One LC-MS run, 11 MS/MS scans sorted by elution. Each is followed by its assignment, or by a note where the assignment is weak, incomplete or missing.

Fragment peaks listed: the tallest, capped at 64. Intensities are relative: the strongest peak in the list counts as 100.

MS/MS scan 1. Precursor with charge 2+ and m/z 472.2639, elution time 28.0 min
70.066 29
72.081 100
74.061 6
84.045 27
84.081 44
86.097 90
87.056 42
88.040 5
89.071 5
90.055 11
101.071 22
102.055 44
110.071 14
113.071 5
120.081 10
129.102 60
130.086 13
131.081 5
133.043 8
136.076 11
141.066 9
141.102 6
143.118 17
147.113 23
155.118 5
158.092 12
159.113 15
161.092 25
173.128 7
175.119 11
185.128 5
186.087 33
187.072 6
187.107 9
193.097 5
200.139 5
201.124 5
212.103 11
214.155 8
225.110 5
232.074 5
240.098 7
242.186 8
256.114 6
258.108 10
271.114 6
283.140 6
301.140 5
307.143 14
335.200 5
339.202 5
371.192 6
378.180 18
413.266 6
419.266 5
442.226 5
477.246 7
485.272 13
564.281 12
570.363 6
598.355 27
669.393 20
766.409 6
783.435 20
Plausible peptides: {"KVADALANAA": "99%"}
Mass error: -0.2 ppm | Explained intensity: 44%
Labelled peaks: Imm-V = 72.081, Imm-L/I = 86.097, Imm-K-NH3 = 84.081, Imm-N = 87.056, b6 = 598.355, y2 = 161.092, b8 = 783.435, b7 = 669.393, b5 = 485.272, y1 = 90.055, y3-NH3 = 258.108, internal-ADAL = 371.192, b8-NH3 = 766.409, a6 = 570.363, y5-NH3 = 442.226, Imm-D = 88.040, b7²⁺ = 335.200

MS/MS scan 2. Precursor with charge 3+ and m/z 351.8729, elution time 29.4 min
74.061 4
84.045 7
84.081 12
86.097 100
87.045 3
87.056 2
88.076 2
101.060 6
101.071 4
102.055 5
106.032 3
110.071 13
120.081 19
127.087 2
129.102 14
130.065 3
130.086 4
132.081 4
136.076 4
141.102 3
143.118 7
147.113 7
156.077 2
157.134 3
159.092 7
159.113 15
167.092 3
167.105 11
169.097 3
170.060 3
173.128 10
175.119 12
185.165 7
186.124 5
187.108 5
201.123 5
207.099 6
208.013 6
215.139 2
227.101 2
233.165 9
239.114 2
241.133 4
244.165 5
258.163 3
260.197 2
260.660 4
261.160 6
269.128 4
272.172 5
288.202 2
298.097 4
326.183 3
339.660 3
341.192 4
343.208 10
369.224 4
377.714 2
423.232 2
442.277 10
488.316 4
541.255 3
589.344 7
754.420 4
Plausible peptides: {"LSVSQVVH[Carbamidomethyl]K": "25%", "anything else": "75%"}
Labelled peaks: Imm-L/I = 86.097, y1-H2O = 129.102, Imm-H = 110.071, Imm-K-NH3 = 84.081, a2 = 173.128, y1 = 147.113, Imm-Q-NH3 = 84.045, b2 = 201.123, y1-NH3 = 130.086, y6 = 754.420, y1²⁺ = 74.061, Imm-Q = 101.071, y2 = 341.192, y3-NH3 = 423.232, y6²⁺ = 377.714

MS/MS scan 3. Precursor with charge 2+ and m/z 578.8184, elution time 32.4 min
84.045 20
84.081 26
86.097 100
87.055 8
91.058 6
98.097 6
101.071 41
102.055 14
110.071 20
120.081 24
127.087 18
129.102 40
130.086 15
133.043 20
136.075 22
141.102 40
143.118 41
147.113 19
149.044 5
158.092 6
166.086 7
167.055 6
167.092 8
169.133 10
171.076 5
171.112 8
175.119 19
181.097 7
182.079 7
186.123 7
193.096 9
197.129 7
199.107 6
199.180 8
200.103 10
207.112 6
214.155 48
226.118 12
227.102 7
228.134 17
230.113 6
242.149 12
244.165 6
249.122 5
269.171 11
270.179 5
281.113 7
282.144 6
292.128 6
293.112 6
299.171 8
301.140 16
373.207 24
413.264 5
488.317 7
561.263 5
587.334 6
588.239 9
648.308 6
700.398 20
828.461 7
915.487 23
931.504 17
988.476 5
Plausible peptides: {"[Carbamidomethyl]-ALSQPDTVLR": "65%", "anything else": "35%"}
Labelled peaks: Imm-L/I = 86.097, a2 = 214.155, a1 = 101.071, y8 = 915.487, y6 = 700.398, Imm-Q-NH3 = 84.045, y1 = 175.119, b2 = 242.149, y4 = 488.317, y7 = 828.461, y1-NH3 = 158.092

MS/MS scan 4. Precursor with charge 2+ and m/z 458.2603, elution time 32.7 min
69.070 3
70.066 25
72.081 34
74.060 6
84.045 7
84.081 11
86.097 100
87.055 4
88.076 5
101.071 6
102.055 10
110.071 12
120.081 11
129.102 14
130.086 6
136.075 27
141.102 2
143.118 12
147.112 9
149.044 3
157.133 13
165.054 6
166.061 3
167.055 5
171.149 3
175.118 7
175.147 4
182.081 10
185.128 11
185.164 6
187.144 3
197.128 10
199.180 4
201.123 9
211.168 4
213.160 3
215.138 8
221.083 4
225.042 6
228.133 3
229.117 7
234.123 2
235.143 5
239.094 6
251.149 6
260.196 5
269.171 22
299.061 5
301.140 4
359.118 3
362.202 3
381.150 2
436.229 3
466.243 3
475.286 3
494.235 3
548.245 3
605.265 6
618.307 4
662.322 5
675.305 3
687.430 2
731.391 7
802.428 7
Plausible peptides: {"IALNEDLK": "30%", "LALNEDLK": "30%", "LAIDQIDK": "20%", "LAIDNELK": "5%", "anything else": "15%"}
Labelled peaks for the first candidate: Imm-L/I = 86.097, y1-H2O = 129.102, a2 = 157.133, b2 = 185.128, Imm-K-NH3 = 84.081, Imm-E = 102.055, y1 = 147.112, Imm-E-H2O = 84.045, y7 = 802.428, y6 = 731.391, y1-NH3 = 130.086, y2 = 260.196, y5 = 618.307, Imm-N = 87.055, internal-NED = 359.118

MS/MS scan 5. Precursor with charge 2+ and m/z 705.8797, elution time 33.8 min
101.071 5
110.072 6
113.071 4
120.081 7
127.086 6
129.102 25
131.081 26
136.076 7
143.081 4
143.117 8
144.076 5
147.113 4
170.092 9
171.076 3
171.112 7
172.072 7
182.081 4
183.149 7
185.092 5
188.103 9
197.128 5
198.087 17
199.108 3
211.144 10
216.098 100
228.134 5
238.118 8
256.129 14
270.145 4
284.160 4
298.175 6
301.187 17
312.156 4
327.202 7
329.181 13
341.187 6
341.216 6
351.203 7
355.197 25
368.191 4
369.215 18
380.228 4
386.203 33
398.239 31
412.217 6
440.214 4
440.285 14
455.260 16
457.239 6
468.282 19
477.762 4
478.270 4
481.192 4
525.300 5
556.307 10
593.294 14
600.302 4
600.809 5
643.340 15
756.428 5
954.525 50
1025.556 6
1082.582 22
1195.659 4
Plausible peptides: {"[Carbamidomethyl]-TGIGAPTISTGPPGK": "65%", "anything else": "35%"}
Labelled peaks: b2 = 216.098, y10 = 954.525, b4 = 386.203, y4 = 398.239, a1 = 131.081, y1-H2O = 129.102, y12 = 1082.582, b2-H2O = 198.087, y3 = 301.187, y5 = 455.260, y7 = 643.340, internal-TGP = 256.129, b3 = 329.181, y6 = 556.307, a2 = 188.103, internal-GI-CO = 143.117, internal-TGP-H2O = 238.118, internal-GI = 171.112, b5 = 457.239, y11 = 1025.556, y8 = 756.428, internal-GIG = 228.134, internal-APT = 270.145, b4-H2O = 368.191, y13 = 1195.659, y4-H2O = 380.228, y1 = 147.113, y3-NH3 = 284.160, y10²⁺ = 477.762, internal-PT = 199.108

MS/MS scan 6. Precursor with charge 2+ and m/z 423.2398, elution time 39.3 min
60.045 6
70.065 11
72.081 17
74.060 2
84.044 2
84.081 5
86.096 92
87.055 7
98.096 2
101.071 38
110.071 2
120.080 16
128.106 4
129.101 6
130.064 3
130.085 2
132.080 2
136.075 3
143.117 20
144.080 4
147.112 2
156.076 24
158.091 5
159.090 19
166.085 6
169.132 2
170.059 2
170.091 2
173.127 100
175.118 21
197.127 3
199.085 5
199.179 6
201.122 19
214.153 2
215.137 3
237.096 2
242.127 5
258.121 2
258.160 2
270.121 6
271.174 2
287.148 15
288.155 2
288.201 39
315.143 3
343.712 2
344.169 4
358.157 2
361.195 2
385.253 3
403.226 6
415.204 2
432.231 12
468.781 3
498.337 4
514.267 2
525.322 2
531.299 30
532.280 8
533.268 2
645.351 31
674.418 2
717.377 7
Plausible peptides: {"SILEDLR": "50%", "anything else": "50%"}
Labelled peaks: a2 = 173.127, Imm-L/I = 86.096, y2 = 288.201, y5 = 645.351, y1 = 175.118, b2 = 201.122, y3 = 403.226, a1 = 60.045, y1-NH3 = 158.091, internal-LED = 358.157, Imm-E-H2O = 84.044, y2-NH3 = 271.174, y4-NH3²⁺ = 258.121

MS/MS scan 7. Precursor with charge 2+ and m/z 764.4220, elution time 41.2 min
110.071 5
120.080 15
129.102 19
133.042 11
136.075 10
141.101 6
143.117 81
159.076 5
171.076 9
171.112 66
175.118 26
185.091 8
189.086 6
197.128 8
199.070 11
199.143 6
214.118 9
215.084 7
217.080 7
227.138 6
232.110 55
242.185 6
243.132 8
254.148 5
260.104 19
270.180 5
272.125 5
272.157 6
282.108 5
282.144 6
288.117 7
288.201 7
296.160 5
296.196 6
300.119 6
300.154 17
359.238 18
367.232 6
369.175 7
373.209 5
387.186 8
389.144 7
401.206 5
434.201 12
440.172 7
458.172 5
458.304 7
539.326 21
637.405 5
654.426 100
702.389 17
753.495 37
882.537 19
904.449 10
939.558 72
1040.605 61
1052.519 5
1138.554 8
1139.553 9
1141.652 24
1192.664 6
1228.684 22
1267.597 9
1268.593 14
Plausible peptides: {"GLESTTGEVPVVAIR": "99%"}
Mass error: -0.6 ppm | Explained intensity: 67%
Labelled peaks: y6 = 654.426, a2 = 143.117, y9 = 939.558, b2 = 171.112, y10 = 1040.605, y7 = 753.495, y1 = 175.118, y11 = 1141.652, y12 = 1228.684, y8 = 882.537, y3 = 359.238, b3 = 300.154, internal-ES-H2O = 199.070, internal-ST-H2O = 171.076, b4 = 387.186, internal-LE = 243.132, internal-VP = 197.128, internal-ES = 217.080, y2 = 288.201, b4-H2O = 369.175, internal-TGE = 288.117, y4 = 458.304, internal-VPV = 296.196, internal-PVVA = 367.232, b3-H2O = 282.144, internal-VV = 199.143, a3 = 272.157, internal-ST = 189.086, internal-VVA = 270.180, b11-H2O = 1052.519, internal-TG = 159.076, y6-NH3 = 637.405

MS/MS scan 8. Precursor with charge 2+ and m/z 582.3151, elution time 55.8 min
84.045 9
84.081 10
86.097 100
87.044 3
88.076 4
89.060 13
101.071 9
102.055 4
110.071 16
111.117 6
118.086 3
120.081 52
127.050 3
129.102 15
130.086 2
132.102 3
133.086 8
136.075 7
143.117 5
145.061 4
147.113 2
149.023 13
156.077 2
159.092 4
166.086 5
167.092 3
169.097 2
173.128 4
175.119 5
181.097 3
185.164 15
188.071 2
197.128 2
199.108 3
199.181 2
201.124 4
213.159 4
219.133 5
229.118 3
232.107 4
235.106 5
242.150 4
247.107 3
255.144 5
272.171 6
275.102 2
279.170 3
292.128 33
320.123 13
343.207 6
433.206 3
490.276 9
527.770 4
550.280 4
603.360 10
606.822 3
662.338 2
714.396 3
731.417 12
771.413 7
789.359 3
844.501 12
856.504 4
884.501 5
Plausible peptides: {"[Carbamidomethyl]-DFLQLFAPR": "65%", "D[Carbamidomethyl]FLQLFAPR": "5%", "anything else": "30%"}
Labelled peaks for the first candidate: Imm-L/I = 86.097, Imm-F = 120.081, a2 = 292.128, b2 = 320.123, y7 = 844.501, y6 = 731.417, y5 = 603.360, Imm-Q = 101.071, Imm-Q-NH3 = 84.045, y4 = 490.276, y3 = 343.207, y2 = 272.171, y2-NH3 = 255.144, y1 = 175.119, a1 = 145.061, internal-LQ = 242.150, b3 = 433.206, y6-NH3 = 714.396, internal-AP = 169.097

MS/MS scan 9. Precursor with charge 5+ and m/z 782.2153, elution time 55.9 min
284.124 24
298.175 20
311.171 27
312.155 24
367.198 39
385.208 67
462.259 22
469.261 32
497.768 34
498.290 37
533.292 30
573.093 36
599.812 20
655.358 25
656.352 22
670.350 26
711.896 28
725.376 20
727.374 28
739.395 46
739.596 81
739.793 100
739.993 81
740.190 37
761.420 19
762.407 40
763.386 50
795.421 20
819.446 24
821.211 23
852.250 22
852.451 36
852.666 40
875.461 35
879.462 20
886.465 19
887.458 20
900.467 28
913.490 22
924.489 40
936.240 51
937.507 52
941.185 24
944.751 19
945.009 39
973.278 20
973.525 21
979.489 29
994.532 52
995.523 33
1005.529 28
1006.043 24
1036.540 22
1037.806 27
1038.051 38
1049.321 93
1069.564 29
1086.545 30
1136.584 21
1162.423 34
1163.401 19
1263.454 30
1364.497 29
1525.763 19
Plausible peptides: {"VDPVNFKLLSHC[Carbamidomethyl]LLVTLASHHPADFTPAVH[Carbamidomethyl]ASLDK": "35%", "anything else": "65%"}
Labelled peaks: y33⁵⁺ M+2 = 739.793, y33⁵⁺ M+1 = 739.596, y33⁵⁺ M+3 = 739.993, y9 = 994.532, y14²⁺ = 763.386, y33⁵⁺ = 739.395, b13²⁺ = 762.407, y9²⁺ = 497.768, y20²⁺ = 1086.545, y5 = 533.292, y18²⁺ = 979.489, y6 = 727.374, internal-PVN = 311.171, internal-PAD = 284.124, b3 = 312.155, y28³⁺ = 1036.540, y4 = 462.259, y8-H2O = 879.462, y22³⁺ = 795.421, y14 = 1525.763, y24³⁺ = 886.465

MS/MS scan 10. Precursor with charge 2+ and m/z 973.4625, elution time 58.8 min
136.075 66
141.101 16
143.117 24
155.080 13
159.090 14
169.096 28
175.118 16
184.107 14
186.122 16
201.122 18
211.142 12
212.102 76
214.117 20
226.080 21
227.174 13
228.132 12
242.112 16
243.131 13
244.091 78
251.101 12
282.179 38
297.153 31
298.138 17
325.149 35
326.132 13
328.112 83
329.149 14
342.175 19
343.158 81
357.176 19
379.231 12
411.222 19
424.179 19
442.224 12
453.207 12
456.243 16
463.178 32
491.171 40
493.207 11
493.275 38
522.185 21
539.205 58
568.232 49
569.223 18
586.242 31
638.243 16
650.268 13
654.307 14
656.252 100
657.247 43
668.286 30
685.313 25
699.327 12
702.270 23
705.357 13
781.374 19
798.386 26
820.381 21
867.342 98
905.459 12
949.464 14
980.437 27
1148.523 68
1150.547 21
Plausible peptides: {"ENVQDVLPALPNPDDYF": "99%"}
Mass error: -0.0 ppm | Explained intensity: 76%
Labelled peaks: y5 = 656.252, y7 = 867.342, internal-PDD = 328.112, b3 = 343.158, b2 = 244.091, internal-PN = 212.102, y10 = 1148.523, Imm-Y = 136.075, internal-PNPDD = 539.205, b5-H2O = 568.232, internal-PDDY = 491.171, internal-PALPN = 493.275, internal-LPA = 282.179, b3-H2O = 325.149, b5 = 586.242, b6-NH3 = 668.286, internal-PA = 169.096, y8 = 980.437, b7 = 798.386, b6 = 685.313, internal-PNPDDY = 702.270, b2-H2O = 226.080, internal-NV = 214.117, internal-PNPD = 424.179, b7-NH3 = 781.374, internal-NVQ = 342.175, b5-NH3 = 569.223, internal-QDVL = 456.243, internal-NV-CO = 186.122, y5-H2O = 638.243, internal-PA-CO = 141.101, b9-NH3 = 949.464, internal-PN-CO = 184.107, y2 = 329.149, b3-NH3 = 326.132, internal-PALP = 379.231, internal-VQ = 228.132, internal-LP = 211.142, internal-VQDV = 442.224, b4-H2O = 453.207

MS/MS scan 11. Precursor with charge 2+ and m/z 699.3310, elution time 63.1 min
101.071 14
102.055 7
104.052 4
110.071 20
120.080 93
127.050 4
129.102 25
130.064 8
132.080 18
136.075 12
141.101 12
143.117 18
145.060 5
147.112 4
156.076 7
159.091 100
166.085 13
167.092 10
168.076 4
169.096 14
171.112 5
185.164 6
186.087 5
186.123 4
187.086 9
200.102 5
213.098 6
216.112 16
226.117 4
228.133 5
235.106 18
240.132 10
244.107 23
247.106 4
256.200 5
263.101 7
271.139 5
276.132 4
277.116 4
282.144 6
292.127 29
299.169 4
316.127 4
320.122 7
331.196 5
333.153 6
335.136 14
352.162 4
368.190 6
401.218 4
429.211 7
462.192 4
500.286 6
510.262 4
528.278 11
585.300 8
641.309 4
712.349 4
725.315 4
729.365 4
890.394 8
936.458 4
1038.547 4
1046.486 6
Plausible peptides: {"QGFEPPSFVGWF": "70%", "anything else": "30%"}
Labelled peaks: Imm-W = 159.091, Imm-F = 120.080, a1 = 101.071, y1 = 166.085, internal-PPSFV = 528.278, internal-PPSFVG = 585.300, b8 = 890.394, Imm-E = 102.055, internal-PPSF = 429.211, b10 = 1046.486, internal-PPS = 282.144, b3 = 333.153, b2 = 186.087, y2 = 352.162, b3-NH3 = 316.127, b2-H2O = 168.076, b7-H2O = 725.315, y8 = 936.458, b4 = 462.192

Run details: Conditions of this sample: material: lung. Digest: trypsin. Which fragmentation method? HCD.